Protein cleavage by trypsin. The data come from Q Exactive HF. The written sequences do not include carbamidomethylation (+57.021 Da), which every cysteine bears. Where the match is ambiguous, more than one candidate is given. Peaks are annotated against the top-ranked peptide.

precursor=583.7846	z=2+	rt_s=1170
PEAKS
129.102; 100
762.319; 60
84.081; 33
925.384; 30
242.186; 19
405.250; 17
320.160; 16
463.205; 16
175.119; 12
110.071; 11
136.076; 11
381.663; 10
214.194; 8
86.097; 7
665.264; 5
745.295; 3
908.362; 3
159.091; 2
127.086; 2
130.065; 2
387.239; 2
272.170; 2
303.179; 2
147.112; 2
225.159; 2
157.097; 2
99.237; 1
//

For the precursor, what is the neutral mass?
(m/z − 1.00728) × 2 = 1165.555 Da.

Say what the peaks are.
175.119 y1 +R, 303.179 y2 +Q, 463.205 y3 +C, 665.264 y5 +SD, 762.319 y6 +P, 381.663 y6(2+), 925.384 y7 +Y, 242.186 b2 +LK, 405.250 b3 +Y, 745.295 y6-17, 908.362 y7-17, 225.159 b2-17, 387.239 b3-18, 214.194 a2, 84.081 Imm-K-17, 86.097 Imm-L/I, 136.076 Imm-Y

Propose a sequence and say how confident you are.
LKYPSDCQR (99%)